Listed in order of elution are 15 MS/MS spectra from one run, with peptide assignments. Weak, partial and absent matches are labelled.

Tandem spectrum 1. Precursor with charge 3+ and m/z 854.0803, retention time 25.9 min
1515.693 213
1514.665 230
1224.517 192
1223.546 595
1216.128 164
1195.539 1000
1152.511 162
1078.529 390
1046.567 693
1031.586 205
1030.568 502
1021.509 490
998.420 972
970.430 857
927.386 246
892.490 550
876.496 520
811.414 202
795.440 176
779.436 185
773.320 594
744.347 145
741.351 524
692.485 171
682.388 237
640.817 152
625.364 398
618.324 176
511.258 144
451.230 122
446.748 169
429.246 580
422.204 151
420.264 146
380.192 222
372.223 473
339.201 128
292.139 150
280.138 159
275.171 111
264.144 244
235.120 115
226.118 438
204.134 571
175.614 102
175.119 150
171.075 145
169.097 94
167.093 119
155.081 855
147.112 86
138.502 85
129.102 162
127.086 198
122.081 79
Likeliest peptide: GDRGENGSPGAPGAPGHPGPP[Oxidation]GPVGPAGK, uncertain; alternatively GDRGENGSPGAPGAPGHP[Oxidation]GPPGPVGPAGK, outside chance
The fragments leave the site open.
Marked peaks under the best match:
y_1: 147.112
y_2: 204.134
y_3: 275.171
y_4: 372.223
y_5: 429.246
y_7: 625.364
y_8: 682.388
y_9: 795.440
y_10: 892.490
y_10++: 446.748
y_12: 1046.567
b_8: 773.320
b_10: 927.386
b_11: 998.420
b_13: 1152.511
b_14: 1223.546
b_17: 1514.665
y_1-H2O: 129.102
a_11: 970.430
a_14: 1195.539
PG-CO internal: 127.086
PG internal: 155.081
AP internal: 169.097
P[Oxidation]G internal: 171.075
PGA internal: 226.118
HP internal: 235.120
PGH internal: 292.139
PGAPG internal: 380.192
PGPP[Oxidation]G internal: 422.204
PGAPGA internal: 451.230

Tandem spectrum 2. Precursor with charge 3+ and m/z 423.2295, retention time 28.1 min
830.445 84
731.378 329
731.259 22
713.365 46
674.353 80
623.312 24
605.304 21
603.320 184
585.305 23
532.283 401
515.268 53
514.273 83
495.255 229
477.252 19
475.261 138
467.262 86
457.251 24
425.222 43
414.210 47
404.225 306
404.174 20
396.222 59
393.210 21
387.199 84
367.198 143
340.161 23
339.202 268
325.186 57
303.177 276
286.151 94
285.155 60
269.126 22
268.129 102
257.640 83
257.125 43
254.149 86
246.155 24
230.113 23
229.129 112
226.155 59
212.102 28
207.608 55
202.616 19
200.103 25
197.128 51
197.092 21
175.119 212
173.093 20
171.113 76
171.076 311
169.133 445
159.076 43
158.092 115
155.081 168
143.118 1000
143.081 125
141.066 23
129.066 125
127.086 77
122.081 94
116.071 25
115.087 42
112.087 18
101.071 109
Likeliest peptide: GIP[Oxidation]GPVGAAGATGAR, uncertain; alternatively GIPGP[Oxidation]VGAAGATGAR, outside chance
The fragments leave the site open.
Marked peaks under the best match:
y_1: 175.119
y_2: 246.155
y_3: 303.177
y_4: 404.225
y_4++: 202.616
y_5: 475.261
y_6: 532.283
y_7: 603.320
y_8: 674.353
y_9: 731.378
y_10: 830.445
b_2: 171.113
y_1-NH3: 158.092
y_2-NH3: 229.129
y_3-NH3: 286.151
y_4-NH3: 387.199
y_5-H2O: 457.251
y_6-H2O: 514.273
y_6-H2O++: 257.640
y_7-H2O: 585.305
y_9-H2O: 713.365
a_2: 143.118
GA-CO internal: 101.071
AA-CO internal: 115.087
GP-CO internal: 127.086
GA internal: 129.066
TG-H2O internal: 141.066
AA internal: 143.081
GP internal: 155.081
TG internal: 159.076
PV-CO internal: 169.133
P[Oxidation]G internal: 171.076
AT internal: 173.093
PV internal: 197.128
GAA internal: 200.103
GAT-H2O internal: 212.102
GAT internal: 230.113
GPV internal: 254.149
GAAG internal: 257.125
P[Oxidation]GP internal: 268.129
PVGA internal: 325.186
P[Oxidation]GPV internal: 367.198
PVGAA internal: 396.222
P[Oxidation]GPVGA internal: 495.255
imm. R-NH3: 112.087

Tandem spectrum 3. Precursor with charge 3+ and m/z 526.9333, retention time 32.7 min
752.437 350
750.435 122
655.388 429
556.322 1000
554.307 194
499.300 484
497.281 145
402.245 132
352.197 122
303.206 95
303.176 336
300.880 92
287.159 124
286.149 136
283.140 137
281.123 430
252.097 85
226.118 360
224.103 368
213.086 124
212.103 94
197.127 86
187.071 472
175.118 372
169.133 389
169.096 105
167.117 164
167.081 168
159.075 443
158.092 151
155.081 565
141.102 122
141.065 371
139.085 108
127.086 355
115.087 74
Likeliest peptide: GETGP[Oxidation]AGP[Oxidation]AGPVGPVGAR, favoured
Marked peaks:
y_1: 175.118
y_3: 303.176
y_4: 402.245
y_5: 499.300
y_6: 556.322
y_7: 655.388
y_8: 752.437
y_11++: 497.281
b_2: 187.071
y_1-NH3: 158.092
y_3-NH3: 286.149
a_2: 159.075
GP-CO internal: 127.086
GP internal: 155.081
PV-CO internal: 169.133
PV internal: 197.127
AGP internal: 226.118

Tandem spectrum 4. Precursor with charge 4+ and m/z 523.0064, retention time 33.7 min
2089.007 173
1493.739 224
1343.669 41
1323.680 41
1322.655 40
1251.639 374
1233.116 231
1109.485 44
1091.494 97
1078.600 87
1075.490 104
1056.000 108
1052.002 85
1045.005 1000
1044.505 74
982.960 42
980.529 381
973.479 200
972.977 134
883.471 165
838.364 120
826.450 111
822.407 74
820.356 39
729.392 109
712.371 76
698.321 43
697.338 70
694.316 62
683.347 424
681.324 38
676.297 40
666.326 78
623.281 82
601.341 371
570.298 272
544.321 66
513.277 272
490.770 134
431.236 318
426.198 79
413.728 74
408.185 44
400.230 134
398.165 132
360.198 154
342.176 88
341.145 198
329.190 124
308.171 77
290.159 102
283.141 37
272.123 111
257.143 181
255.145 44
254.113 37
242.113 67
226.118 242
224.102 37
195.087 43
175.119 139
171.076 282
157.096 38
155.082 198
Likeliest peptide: GSPGADGPAGAP[Oxidation]GTPGPQGIAGQR, favoured
Marked peaks:
y_1: 175.119
y_3: 360.198
y_4: 431.236
y_5: 544.321
y_6: 601.341
y_7: 729.392
y_8: 826.450
y_8++: 413.728
y_9: 883.471
y_10: 980.529
y_10++: 490.770
y_13: 1251.639
y_22++: 972.977
b_3: 242.113
b_11: 838.364
b_14: 1109.485
y_7-NH3: 712.371
b_3-H2O: 224.102
b_11-H2O: 820.356
parent++: 1045.005
parent: 2089.007
PGA internal: 226.118
P[Oxidation]GT-H2O internal: 254.113
P[Oxidation]GT internal: 272.123
GPQ internal: 283.141
PGAD internal: 341.145
PGADG internal: 398.165
P[Oxidation]GTPG internal: 426.198
y_22++ isotope: 973.479

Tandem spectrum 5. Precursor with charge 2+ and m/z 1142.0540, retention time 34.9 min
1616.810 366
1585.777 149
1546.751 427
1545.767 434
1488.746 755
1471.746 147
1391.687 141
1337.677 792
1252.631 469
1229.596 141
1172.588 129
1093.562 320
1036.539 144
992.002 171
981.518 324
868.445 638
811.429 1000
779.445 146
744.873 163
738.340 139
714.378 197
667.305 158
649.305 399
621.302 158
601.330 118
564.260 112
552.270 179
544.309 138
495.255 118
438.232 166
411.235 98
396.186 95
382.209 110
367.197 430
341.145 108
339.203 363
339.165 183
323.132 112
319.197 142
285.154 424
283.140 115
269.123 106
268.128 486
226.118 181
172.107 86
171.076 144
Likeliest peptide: GEGGPP[Oxidation]GVAGPPGGSGPAGPP[Oxidation]GP[Oxidation]QGVK, outside chance
Marked peaks:
y_5: 544.309
y_6: 601.330
y_7: 714.378
y_8: 811.429
y_9: 868.445
y_11: 1036.539
y_12: 1093.562
y_16: 1391.687
y_17: 1488.746
y_17++: 744.873
y_18: 1545.767
y_19: 1616.810
y_23++: 992.002
b_8: 667.305
b_9: 738.340
P[Oxidation]G internal: 171.076
AGP internal: 226.118
GPP[Oxidation] internal: 268.128
GPAG internal: 283.140
QGV internal: 285.154
AGPP[Oxidation] internal: 339.165
EGGP internal: 341.145
PP[Oxidation]GV internal: 367.197
PPGGS internal: 396.186
PP[Oxidation]GVA internal: 438.232
PP[Oxidation]GVAG internal: 495.255

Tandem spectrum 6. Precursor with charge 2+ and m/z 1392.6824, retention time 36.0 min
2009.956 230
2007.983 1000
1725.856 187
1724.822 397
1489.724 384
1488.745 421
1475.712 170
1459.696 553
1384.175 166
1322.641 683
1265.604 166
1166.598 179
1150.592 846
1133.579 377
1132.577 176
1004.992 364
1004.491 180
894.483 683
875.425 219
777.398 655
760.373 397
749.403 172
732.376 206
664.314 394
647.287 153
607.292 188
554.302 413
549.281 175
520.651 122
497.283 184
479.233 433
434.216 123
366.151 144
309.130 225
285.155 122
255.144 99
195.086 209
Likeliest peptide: GHNGLQGLP[Oxidation]GIAGHHGDQGAPGSVGPAGPR, favoured
Marked peaks:
y_5: 497.283
y_6: 554.302
y_10: 894.483
y_13: 1150.592
y_14: 1265.604
y_15: 1322.641
y_16: 1459.696
y_19: 1724.822
y_22: 2007.983
y_22++: 1004.491
b_2: 195.086
b_3: 309.130
b_4: 366.151
b_5: 479.233
b_6: 607.292
b_7: 664.314
b_8: 777.398
b_16++: 760.373
y_2-NH3: 255.144
y_13-H2O: 1132.577
y_13-NH3: 1133.579
b_7-NH3: 647.287
a_8: 749.403
parent-NH3++: 1384.175
NGL internal: 285.155
y_22++ isotope: 1004.992

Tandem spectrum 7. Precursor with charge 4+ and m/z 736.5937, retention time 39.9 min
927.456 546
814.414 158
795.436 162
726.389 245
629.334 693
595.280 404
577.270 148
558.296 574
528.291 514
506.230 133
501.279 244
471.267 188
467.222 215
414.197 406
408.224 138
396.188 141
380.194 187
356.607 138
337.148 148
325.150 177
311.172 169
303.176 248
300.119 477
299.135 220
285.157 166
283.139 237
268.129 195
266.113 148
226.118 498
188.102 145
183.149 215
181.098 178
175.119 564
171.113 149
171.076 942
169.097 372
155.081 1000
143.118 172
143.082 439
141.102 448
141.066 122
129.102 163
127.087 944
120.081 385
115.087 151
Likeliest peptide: GPP[Oxidation]GAAGAPGPQGFQGPAGEP[Oxidation]GEP[Oxidation]GQTGPAGAR, outside chance; alternatively GPP[Oxidation]GAAGAP[Oxidation]GPQGFQGPAGEPGEP[Oxidation]GQTGPAGAR, outside chance
The fragments leave the site open.
Marked peaks under the best match:
y_1: 175.119
y_3: 303.176
y_5: 471.267
y_6: 528.291
y_7: 629.334
y_9: 814.414
y_10: 927.456
b_2: 155.081
b_3: 268.129
b_4: 325.150
b_5: 396.188
b_6: 467.222
b_8: 595.280
b_7-H2O: 506.230
b_8-H2O: 577.270
a_2: 127.087
AA-CO internal: 115.087
AP-CO internal: 141.102
AA internal: 143.082
AP internal: 169.097
P[Oxidation]G internal: 171.076
PQ internal: 226.118
GPQ internal: 283.139
P[Oxidation]GQ internal: 299.135
GEP[Oxidation] internal: 300.119
PGPQ internal: 380.194
imm. F: 120.081

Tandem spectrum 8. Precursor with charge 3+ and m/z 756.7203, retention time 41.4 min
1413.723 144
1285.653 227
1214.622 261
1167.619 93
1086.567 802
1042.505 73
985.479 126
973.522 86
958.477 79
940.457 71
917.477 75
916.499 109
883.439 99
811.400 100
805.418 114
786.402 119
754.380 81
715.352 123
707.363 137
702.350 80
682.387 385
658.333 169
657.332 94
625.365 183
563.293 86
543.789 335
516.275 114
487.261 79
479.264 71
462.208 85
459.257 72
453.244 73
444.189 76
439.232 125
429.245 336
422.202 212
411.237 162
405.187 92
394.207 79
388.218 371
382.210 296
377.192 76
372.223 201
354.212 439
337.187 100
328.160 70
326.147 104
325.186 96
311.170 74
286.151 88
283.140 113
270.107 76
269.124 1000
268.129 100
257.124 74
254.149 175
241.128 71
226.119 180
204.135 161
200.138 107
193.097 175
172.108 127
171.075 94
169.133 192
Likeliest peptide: GYPGNIGPVGAAGAP[Oxidation]GPHGPVGPAGK, uncertain
Marked peaks:
y_2: 204.135
y_4: 372.223
y_5: 429.245
y_7: 625.365
y_8: 682.387
y_10: 916.499
y_11: 973.522
y_11++: 487.261
y_12: 1086.567
y_12++: 543.789
y_14: 1214.622
y_15: 1285.653
y_17: 1413.723
y_17++: 707.363
y_19++: 805.418
y_4-H2O: 354.212
b_22-NH3++: 940.457
a_2: 193.097
GPA internal: 226.119
GPV internal: 254.149
GAAG internal: 257.124
P[Oxidation]GP internal: 268.129
PGN internal: 269.124
GPAG internal: 283.140
GPVG internal: 311.170
PVGA internal: 325.186
PGNI internal: 382.210
P[Oxidation]GPH internal: 405.187
PGNIG internal: 439.232
PVGAAG internal: 453.244
P[Oxidation]GPHG internal: 462.208
PVGPAG internal: 479.264

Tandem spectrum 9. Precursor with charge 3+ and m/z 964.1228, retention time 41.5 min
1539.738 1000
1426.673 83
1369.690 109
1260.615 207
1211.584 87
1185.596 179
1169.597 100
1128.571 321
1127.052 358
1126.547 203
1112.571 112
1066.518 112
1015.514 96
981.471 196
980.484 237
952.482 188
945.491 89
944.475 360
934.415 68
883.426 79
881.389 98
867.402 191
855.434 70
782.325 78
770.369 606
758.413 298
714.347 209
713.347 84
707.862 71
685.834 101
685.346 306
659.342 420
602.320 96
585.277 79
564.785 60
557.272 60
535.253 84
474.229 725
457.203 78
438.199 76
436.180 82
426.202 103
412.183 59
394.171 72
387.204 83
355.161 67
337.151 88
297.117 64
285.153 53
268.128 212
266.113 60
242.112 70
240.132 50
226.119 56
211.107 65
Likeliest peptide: GEQGPP[Oxidation]GPP[Oxidation]GFQGLP[Oxidation]GPSGP[Oxidation]AGEVGKP[Oxidation]GER, outside chance
Marked peaks:
y_4: 474.229
y_5: 602.320
y_6: 659.342
y_7: 758.413
y_9: 944.475
y_10: 1015.514
y_11: 1128.571
y_11++: 564.785
y_12: 1185.596
y_14++: 685.346
y_15: 1426.673
y_16: 1539.738
y_16++: 770.369
y_18++: 855.434
y_23++: 1126.547
y_25++: 1211.584
y_4-NH3: 457.203
b_3-H2O: 297.117
PP[Oxidation] internal: 211.107
GPS internal: 242.112
GPP[Oxidation] internal: 268.128
P[Oxidation]GPS internal: 355.161
EQGP internal: 412.183
P[Oxidation]GPP[Oxidation]G internal: 438.199
PP[Oxidation]GPP[Oxidation]G internal: 535.253
y_23++ isotope: 1127.052

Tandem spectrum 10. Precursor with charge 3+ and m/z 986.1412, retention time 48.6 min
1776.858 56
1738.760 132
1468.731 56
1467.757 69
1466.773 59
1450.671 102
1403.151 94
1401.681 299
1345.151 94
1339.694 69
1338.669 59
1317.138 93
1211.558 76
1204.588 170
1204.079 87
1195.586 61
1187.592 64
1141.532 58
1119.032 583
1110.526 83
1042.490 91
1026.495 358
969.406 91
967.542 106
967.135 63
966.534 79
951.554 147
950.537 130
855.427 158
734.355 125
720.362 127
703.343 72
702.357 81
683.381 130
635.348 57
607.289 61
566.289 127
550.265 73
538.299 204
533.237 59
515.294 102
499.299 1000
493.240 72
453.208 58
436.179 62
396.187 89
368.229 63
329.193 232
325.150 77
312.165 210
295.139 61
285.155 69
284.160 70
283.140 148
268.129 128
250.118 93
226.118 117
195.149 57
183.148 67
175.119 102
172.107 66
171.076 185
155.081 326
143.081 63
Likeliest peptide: GPP[Oxidation]GPQGLP[Oxidation]GLAGTAGEP[Oxidation]GRDGNPGSDGLPGR, uncertain
Marked peaks:
y_1: 175.119
y_3: 329.193
y_5: 499.299
y_9: 855.427
y_11: 1026.495
y_12: 1141.532
y_15++: 734.355
y_24++: 1119.032
y_26++: 1204.079
y_29++: 1345.151
y_30++: 1401.681
y_31+++: 967.135
b_2: 155.081
b_3: 268.129
b_4: 325.150
b_6: 550.265
b_7: 607.289
b_8: 720.362
y_3-NH3: 312.165
y_15-NH3: 1450.671
y_24-NH3++: 1110.526
b_3-H2O: 250.118
b_6-NH3: 533.237
b_8-H2O: 702.357
b_8-NH3: 703.343
b_23-H2O++: 1042.490
P[Oxidation]G-CO internal: 143.081
P[Oxidation]G internal: 171.076
PQ internal: 226.118
GPQ internal: 283.140
GLP[Oxidation] internal: 284.160
P[Oxidation]GPQ internal: 396.187
P[Oxidation]GPQG internal: 453.208
PP[Oxidation]GPQ internal: 493.240
P[Oxidation]GPQGL internal: 566.289
y_26++ isotope: 1204.588

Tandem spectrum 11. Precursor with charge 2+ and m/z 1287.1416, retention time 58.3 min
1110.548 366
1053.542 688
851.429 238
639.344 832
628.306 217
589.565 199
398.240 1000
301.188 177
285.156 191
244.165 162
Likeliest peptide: GSDGSVGPVGPAGPIGSAGPP[Oxidation]GFP[Oxidation]GAPGPK, outside chance
Marked peaks:
y_2: 244.165
y_3: 301.188
y_4: 398.240
y_7: 639.344
y_11: 1053.542
y_12: 1110.548

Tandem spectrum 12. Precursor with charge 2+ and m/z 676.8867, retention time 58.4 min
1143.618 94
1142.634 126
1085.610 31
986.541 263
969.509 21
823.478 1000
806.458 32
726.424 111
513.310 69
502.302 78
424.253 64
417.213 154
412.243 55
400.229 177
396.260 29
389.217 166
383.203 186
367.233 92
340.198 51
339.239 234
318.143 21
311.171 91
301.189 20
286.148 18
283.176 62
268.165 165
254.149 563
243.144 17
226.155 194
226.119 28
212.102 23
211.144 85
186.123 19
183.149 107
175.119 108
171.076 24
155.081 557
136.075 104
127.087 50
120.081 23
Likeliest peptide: LPGVYPGGVLPGAR, secure
Molecular formula: C63H101N17O16; Backbone bonds with an ion: 8 of 13; Protein: Elastin (ELN, P15502)
Marked peaks:
y_1: 175.119
y_4: 400.229
y_5: 513.310
y_8: 726.424
y_9: 823.478
y_9++: 412.243
y_10: 986.541
y_11: 1085.610
y_12: 1142.634
b_2: 211.144
b_3: 268.165
b_4: 367.233
y_3-NH3: 286.148
y_4-NH3: 383.203
y_9-NH3: 806.458
y_10-NH3: 969.509
a_2: 183.149
a_4: 339.239
PG-CO internal: 127.087
PG internal: 155.081
PGG internal: 212.102
PGA internal: 226.119
PGV internal: 254.149
PGGV internal: 311.171
YPG internal: 318.143
PGVY internal: 417.213
PGGVL internal: 424.253
imm. Y: 136.075

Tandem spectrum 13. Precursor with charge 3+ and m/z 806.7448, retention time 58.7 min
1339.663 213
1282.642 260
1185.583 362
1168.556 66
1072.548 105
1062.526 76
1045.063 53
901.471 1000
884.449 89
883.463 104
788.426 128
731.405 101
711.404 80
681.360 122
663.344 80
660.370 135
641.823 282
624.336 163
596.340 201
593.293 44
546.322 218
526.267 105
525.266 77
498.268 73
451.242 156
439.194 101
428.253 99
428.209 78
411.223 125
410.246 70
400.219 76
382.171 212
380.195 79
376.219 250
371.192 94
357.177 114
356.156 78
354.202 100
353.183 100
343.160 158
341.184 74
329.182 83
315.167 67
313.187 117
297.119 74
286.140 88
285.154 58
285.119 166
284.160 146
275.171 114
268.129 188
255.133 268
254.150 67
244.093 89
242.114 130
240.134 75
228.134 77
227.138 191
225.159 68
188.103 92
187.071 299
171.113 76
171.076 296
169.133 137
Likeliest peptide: GEVGLP[Oxidation]GLSGPVGPP[Oxidation]GNP[Oxidation]GANGLTGAK, uncertain; alternatively GEVGLPGLSGP[Oxidation]VGPP[Oxidation]GNP[Oxidation]GANGLTGAK, outside chance
The fragments leave the site open.
Marked peaks under the best match:
y_3: 275.171
y_4: 376.219
y_6: 546.322
y_7: 660.370
y_8: 731.405
y_9: 788.426
y_10: 901.471
y_10++: 451.242
y_12: 1072.548
y_13: 1185.583
y_13++: 593.293
y_14: 1282.642
y_14++: 641.823
y_15: 1339.663
b_2: 187.071
b_3: 286.140
b_4: 343.160
b_10: 883.463
y_10-NH3: 884.449
y_13-NH3: 1168.556
b_3-H2O: 268.129
a_4: 315.167
P[Oxidation]G internal: 171.076
GL internal: 171.113
LP[Oxidation] internal: 227.138
SGP internal: 242.114
GPV internal: 254.150
GLP[Oxidation] internal: 284.160
P[Oxidation]GN internal: 285.119
NGL internal: 285.154
GLTG internal: 329.182
GLP[Oxidation]G internal: 341.184
NP[Oxidation]GA internal: 356.156
P[Oxidation]GLS internal: 371.192
PP[Oxidation]GN internal: 382.171
P[Oxidation]GLSGP internal: 525.266

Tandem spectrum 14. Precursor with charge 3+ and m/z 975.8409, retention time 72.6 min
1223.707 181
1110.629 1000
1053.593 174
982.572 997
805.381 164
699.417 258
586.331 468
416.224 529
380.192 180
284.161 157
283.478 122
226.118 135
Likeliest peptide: GPSGEAGTAGPP[Oxidation]GTPGPQGLLGAP[Oxidation]GILGLPGSR, outside chance; alternatively GPSGEAGTAGPPGTP[Oxidation]GPQGLLGAP[Oxidation]GILGLPGSR, outside chance
The fragments leave the site open.
Marked peaks under the best match:
y_4: 416.224
y_6: 586.331
y_7: 699.417
y_10: 982.572
y_11: 1053.593
y_12: 1110.629
y_13: 1223.707
PQ internal: 226.118
P[Oxidation]GI internal: 284.161
PGPQ internal: 380.192

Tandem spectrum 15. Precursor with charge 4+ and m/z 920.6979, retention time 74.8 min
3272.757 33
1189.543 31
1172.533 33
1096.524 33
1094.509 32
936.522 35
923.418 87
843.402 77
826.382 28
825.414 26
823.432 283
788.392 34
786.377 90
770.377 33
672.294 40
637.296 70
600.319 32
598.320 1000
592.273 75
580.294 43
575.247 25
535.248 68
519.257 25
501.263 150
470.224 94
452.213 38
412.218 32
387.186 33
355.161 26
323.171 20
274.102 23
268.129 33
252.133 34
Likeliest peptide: TGDAGPVGPP[Oxidation]GPP[Oxidation]GPPGPPGPPSAGFDFSFLPQPPQEK, outside chance
Marked peaks:
y_4: 501.263
y_5: 598.320
y_7: 823.432
y_7++: 412.218
y_8: 936.522
b_3: 274.102
b_14: 1189.543
y_3-NH3: 387.186
b_8-H2O: 637.296
GPP internal: 252.133
GPP[Oxidation] internal: 268.129
PQP internal: 323.171
PQE internal: 355.161
PPQE internal: 452.213
PP[Oxidation]GPPG internal: 519.257
PP[Oxidation]GPP[Oxidation]G internal: 535.248
PSAGFD internal: 575.247

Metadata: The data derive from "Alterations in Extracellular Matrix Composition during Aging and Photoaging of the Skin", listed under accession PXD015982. The biological source of the sample is Homo sapiens. Recorded for this sample: material: skin, forearm (sun-exposed); extract: insoluble ECM fraction (CNBr digest). Enzymatic digestion was performed using trypsin. Data were collected on LTQ Orbitrap Velos.